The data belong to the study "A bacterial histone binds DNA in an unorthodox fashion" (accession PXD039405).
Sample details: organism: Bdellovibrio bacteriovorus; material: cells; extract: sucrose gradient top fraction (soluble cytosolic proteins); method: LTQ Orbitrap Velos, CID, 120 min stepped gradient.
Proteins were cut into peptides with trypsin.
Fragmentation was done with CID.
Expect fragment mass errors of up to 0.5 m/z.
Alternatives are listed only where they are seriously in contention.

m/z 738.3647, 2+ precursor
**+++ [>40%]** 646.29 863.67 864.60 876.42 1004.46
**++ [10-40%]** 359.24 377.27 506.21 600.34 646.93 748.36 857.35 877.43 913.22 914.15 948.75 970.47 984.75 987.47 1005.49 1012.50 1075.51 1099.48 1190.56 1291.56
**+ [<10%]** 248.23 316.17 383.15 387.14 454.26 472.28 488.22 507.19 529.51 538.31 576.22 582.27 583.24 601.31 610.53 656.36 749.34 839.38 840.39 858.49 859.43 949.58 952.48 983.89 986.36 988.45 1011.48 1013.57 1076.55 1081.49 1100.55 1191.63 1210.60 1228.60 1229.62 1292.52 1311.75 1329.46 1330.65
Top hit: ALTDAQQELEETK
Chance of being right: 99%
PTMs: none
Theoretical neutral mass: 1474.7151 Da
Mass error: -0.2 ppm
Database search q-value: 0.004
Species: Bdellovibrio bacteriovorus
Order taken from the database: A1-L2
Ion assignments: y2 at 248.23; y3-H2O at 359.24; y3 at 377.27; b4-H2O at 383.15; b5-H2O at 454.26; b5 at 472.28; y4-H2O at 488.22; y4 at 506.21; y4 isotope at 507.19; y9++ at 538.31; b6-H2O at 582.27; b6 at 600.34; y11++ at 646.29; y6 at 748.36; y6 isotope at 749.34; b8-H2O at 839.38; b8 at 857.35; b8 isotope at 858.49; y7-NH3 at 859.43; y7 at 876.42; y7 isotope at 877.43; b9-H2O at 952.48; b9 at 970.47; y8-NH3 at 987.47; y8-NH3 isotope at 988.45; y8 at 1004.46; y8 isotope at 1005.49; y9 at 1075.51; y9 isotope at 1076.55; b10-H2O at 1081.49; b10 at 1099.48; b10 isotope at 1100.55; y10 at 1190.56; y10 isotope at 1191.63; b11-H2O at 1210.60; b11 at 1228.60; b11 isotope at 1229.62; y11 at 1291.56; y11 isotope at 1292.52; b12 at 1329.46; b12 isotope at 1330.65